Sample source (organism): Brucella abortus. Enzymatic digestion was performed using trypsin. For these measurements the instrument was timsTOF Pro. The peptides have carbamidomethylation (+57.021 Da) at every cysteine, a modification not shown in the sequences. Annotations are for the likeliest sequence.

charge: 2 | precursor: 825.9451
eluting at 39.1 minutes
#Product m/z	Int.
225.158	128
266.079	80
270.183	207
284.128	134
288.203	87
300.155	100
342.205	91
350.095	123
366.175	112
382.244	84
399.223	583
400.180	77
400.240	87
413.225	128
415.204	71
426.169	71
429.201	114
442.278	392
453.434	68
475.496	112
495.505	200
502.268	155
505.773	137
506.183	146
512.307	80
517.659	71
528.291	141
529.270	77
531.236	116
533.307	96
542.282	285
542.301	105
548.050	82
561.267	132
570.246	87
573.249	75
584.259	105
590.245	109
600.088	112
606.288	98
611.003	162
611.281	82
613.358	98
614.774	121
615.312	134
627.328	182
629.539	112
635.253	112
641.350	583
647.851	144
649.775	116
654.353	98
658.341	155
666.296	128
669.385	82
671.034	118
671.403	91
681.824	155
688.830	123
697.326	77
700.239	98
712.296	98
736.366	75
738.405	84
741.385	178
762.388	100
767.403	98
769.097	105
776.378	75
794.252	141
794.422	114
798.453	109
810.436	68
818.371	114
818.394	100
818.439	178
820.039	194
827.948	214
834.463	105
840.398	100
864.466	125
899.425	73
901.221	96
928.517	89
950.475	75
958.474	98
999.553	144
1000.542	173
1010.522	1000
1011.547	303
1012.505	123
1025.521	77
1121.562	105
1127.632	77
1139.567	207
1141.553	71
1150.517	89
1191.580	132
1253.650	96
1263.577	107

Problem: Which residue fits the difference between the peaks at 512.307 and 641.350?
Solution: Peak-to-peak difference 129.043; matches glutamate (E), residue mass 129.043.

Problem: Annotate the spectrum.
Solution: 288.203 is y2 +LR | 442.278 is y4 +PG | 798.453 is y7 +ENL | 1010.522 is y9 +PD | 1139.567 is y10 +E | 270.183 is b3 +VAV | 399.223 is b4 +E | 512.307 is b5 +I | 641.350 is b6 +E | 738.405 is b7 +P | 1121.562 is y10-H2O | 767.403 is y14-H2O(2+) | 1191.580 is b11-H2O | 613.358 is a6 | 300.155 is internal AVE | 342.205 is internal VEI

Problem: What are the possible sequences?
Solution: VAVEIEPDENLPGLR
Assignment confidence: probable

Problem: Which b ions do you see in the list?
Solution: b3, b4, b5, b6 and b7.

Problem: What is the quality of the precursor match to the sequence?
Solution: Using the theoretical m/z of 825.9385, one obtains an error of +8.0 ppm.